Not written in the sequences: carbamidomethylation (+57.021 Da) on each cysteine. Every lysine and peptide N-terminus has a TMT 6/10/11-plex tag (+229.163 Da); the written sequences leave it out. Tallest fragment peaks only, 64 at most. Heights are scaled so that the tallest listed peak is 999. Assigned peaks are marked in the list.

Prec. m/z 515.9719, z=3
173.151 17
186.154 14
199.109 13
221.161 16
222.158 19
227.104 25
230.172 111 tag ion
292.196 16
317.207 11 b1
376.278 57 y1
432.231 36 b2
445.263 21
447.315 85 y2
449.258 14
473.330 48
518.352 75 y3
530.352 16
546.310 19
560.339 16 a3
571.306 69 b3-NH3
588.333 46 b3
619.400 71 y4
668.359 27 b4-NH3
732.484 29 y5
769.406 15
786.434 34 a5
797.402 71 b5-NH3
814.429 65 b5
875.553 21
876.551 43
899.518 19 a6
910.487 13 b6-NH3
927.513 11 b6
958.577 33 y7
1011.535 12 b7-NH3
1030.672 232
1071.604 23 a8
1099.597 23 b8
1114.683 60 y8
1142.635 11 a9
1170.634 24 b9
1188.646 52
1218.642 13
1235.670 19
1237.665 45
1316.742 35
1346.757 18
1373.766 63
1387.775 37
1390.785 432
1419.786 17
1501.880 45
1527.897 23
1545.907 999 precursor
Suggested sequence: SDRPELTAAK, probability 0.99
Mods: only the fixed ones
Elemental formula: C61[13C]8H118N16[15N]2O21
Calculated monoisotopic mass: 1544.8928 Da
Precursor mass error: +0.7 ppm
Intensity explained: 60%
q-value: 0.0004
Organism: Cupriavidus necator
Measured neutral mass: 1544.894 Da
Order taken from the database: P4-E5

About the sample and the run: The material is from Cupriavidus necator H16. The study examines how Cupriavidus necator H16 responds to nitrogen limitation, which induces PHA bioplastic production. Cells were grown 48 h in minimal gluconate medium with full or limited ammonium. They were compared by expression proteomics and by TMT-labelled thermal proteome profiling of intact cells across a heat gradient. The sample: strain: H16; material: cells. Cleaved with trypsin. The instrument used was Q Exactive. These are deconvoluted peaks, so an ion of higher charge, the precursor included, can appear at its 1+ m/z.